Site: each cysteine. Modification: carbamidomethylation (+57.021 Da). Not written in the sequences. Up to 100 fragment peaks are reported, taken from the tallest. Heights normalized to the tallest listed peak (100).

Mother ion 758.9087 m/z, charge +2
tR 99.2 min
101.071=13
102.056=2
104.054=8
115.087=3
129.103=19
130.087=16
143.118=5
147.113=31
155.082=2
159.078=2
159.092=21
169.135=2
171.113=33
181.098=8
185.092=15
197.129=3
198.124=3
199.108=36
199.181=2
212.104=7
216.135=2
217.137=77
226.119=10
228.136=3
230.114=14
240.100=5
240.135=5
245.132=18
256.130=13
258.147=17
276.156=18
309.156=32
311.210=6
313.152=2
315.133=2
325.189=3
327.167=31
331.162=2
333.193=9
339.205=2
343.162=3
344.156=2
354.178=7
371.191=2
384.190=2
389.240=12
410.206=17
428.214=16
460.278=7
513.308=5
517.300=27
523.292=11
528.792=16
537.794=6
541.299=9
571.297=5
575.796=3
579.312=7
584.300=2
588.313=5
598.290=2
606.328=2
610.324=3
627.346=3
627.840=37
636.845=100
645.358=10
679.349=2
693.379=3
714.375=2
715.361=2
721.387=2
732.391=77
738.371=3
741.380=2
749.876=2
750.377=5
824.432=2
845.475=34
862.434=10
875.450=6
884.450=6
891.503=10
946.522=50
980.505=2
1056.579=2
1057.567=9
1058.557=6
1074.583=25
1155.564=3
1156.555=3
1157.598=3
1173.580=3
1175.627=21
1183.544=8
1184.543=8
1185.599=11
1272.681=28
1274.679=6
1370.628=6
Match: MLPTQTISQGAIEK
Probability: 0.99
PTMs: none
Molecular formula: C65H113N17O22S
Calculated mass: 1515.7967 Da
Error: +4.1 ppm
From protein: Carbamoyl-phosphate synthase [ammonia], mitochondrial (CPS1, P31327)
Location: 1209-1222
Protein's organism: Homo sapiens
Precursor neutral mass: 1515.803 Da
Order not shown by the fragments: M1-L2
Annotated peaks: 147.113 is y1, 276.156 is y2, 389.240 is y3, 460.278 is y4, 517.300 is y5, 645.358 is y6, 732.391 is y7, 845.475 is y8, 946.522 is y9, 1074.583 is y10, 537.794 is y10++, 1175.627 is y11, 588.313 is y11++, 1272.681 is y12, 636.845 is y12++, 245.132 is b2, 571.297 is b5, 129.103 is y1-H2O, 130.087 is y1-NH3, 258.147 is y2-H2O, 627.346 is y6-H2O, 714.375 is y7-H2O, 715.361 is y7-NH3, 1056.579 is y10-H2O, 528.792 is y10-H2O++, 579.312 is y11-H2O++, 627.840 is y12-H2O++, 217.137 is a2, 171.113 is int PT-CO, 181.098 is int PT-H2O, 199.108 is int PT, 212.104 is int TQ-H2O, 230.114 is int TQ, 309.156 is int PTQ-H2O, 313.152 is int TQT-H2O, 327.167 is int PTQ, 331.162 is int TQT, 344.156 is int SQGA, 371.191 is int GAIE, 428.214 is int PTQT, 541.299 is int PTQTI, 101.071 is imm(Q), 102.056 is imm(E), 104.054 is imm(M)

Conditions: Sample from Homo sapiens. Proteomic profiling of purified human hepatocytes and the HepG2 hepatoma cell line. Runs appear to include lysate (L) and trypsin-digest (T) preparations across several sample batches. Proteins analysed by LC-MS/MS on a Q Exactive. Recorded for this sample: method: Q Exactive, LC-MS/MS. Ions fragmented via HCD.